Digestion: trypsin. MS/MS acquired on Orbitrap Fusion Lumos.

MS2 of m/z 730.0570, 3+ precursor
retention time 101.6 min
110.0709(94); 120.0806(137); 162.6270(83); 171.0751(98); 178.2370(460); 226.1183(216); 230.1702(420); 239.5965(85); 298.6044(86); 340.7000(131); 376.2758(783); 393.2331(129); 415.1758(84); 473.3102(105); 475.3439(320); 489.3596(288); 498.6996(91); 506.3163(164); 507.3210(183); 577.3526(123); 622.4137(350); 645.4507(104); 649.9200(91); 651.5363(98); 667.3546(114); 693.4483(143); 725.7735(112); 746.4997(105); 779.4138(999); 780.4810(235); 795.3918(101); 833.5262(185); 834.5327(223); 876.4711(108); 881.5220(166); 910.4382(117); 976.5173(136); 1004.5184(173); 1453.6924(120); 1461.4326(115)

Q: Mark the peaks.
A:
  376.28 y1 +K(tmt)
  475.34 y2 +V
  622.41 y3 +F
  693.45 y4 +A
  780.48 y5 +S
  881.52 y6 +T
  577.35 b3 +(tmt)-ALY
  779.41 b5 +SD
  876.47 b6 +P
  1004.52 b7 +Q
  226.12 internal PQ
  120.08 imm F
  230.17 intact tag

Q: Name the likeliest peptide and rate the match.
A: (tmt)-ALYSDPQSSETSAFVK(tmt) (prob. 0.99)

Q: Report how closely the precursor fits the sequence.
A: The m/z calculates to 730.0561, so the error is +1.2 ppm.